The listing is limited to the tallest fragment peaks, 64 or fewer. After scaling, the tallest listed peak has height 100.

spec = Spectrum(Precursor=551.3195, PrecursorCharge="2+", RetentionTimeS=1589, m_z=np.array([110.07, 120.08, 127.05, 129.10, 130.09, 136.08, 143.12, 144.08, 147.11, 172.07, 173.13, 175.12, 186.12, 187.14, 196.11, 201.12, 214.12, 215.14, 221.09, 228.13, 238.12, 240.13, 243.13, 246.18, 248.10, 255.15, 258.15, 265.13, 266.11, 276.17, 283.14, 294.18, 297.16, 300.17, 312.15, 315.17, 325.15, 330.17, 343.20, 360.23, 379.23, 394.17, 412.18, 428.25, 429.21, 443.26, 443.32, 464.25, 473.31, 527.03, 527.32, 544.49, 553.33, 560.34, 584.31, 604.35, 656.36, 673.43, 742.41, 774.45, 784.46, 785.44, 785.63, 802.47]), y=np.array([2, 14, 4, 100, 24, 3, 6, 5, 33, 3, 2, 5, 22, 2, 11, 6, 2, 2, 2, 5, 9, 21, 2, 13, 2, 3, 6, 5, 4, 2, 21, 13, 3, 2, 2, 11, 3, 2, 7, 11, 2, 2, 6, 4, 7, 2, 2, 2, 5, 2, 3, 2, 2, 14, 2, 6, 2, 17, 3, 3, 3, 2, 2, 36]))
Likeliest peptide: NGKELSLNVK
Posterior probability: 99%
Modifications: none; Precursor mass error: +5.0 ppm; Explained intensity: 76%; Bonds covered: 8 of 9; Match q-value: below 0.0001; Measured neutral mass: 1100.624 Da; Stretches of unproven order: N1-G2
Peak labels: 129.10 (y1-H2O); 130.09 (y1-NH3); 144.08 (a2); 147.11 (y1); 172.07 (b2); 173.13 (internal LS-CO); 186.12 (internal GK); 201.12 (internal LS); 214.12 (internal NV); 215.14 (internal EL-CO); 228.13 (internal LN); 240.13 (internal KE-H2O); 243.13 (internal EL); 246.18 (y2); 258.15 (internal KE); 283.14 (b3-NH3); 300.17 (b3); 312.15 (internal ELS-H2O); 315.17 (b6++); 330.17 (internal ELS); 343.20 (y3-NH3); 360.23 (y3); 412.18 (b4-NH3); 428.25 (internal GKEL); 429.21 (b4); 473.31 (y4); 560.34 (y5); 673.43 (y6); 742.41 (b7); 784.46 (y7-H2O); 785.44 (y7-NH3); 802.47 (y7)

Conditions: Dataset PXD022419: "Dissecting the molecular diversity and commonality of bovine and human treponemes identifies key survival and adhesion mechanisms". Sample conditions: material: cell pellet. Proteolysis was carried out with trypsin. Instrument used: Q Exactive.